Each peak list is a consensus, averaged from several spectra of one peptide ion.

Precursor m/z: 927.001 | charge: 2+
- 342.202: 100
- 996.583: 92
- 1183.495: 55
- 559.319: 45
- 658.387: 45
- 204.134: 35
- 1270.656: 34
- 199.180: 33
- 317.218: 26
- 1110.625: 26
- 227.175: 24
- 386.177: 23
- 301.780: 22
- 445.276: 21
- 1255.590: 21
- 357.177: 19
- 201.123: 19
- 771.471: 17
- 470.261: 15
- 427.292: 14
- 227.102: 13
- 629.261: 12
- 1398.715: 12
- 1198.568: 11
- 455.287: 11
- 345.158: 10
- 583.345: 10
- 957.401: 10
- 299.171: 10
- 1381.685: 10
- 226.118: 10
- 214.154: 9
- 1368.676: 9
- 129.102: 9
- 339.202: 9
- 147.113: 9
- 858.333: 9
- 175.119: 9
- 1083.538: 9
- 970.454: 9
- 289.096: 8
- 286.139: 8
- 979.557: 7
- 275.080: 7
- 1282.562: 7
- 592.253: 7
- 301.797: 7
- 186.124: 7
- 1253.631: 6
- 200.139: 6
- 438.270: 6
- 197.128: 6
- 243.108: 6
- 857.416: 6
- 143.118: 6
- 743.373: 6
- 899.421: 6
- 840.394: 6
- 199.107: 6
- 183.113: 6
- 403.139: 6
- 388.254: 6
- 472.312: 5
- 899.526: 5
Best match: LLDLQC[Carbamidomethyl]NPQIVNGALGK
Chance of being right: 0.99
Other candidates: none close
Molecular formula: C80H137N23O25S
Explained intensity: 69%
Bonds covered: 15 of 16
Labelled peaks: 342.202 (b(3)) | 996.583 (y(10)) | 559.319 (y(6)) | 658.387 (y(7)) | 204.134 (y(2)) | 1270.656 (y(12)) | 199.180 (a(2)) | 317.218 (y(3)) | 1110.625 (y(11)) | 227.175 (b(2)) | 445.276 (y(5)) | 357.177 (int. DLQ) | 771.471 (y(8)) | 470.261 (int. LDLQ) | 427.292 (a(4)) | 1398.715 (y(13)) | 455.287 (b(4)) | 583.345 (b(5)) | 299.171 (int. GALG) | 1381.685 (y(13)-NH3) | 226.118 (int. PQ) | 129.102 (y(1)-H2O) | 339.202 (int. PQI) | 147.113 (y(1)) | 289.096 (int. QC[Carbamidomethyl]) | 979.557 (y(10)-NH3) | 275.080 (int. C[Carbamidomethyl]N) | 186.124 (y(2)-H2O) | 1253.631 (y(12)-NH3) | 438.270 (int. PQIV) | 243.108 (int. NGA) | 857.416 (b(7)) | 743.373 (b(6)) | 840.394 (b(7)-NH3) | 403.139 (int. QC[Carbamidomethyl]N) | 388.254 (y(4)) | 899.526 (y(9))

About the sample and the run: Sample species: Escherichia coli. These are HCD spectra.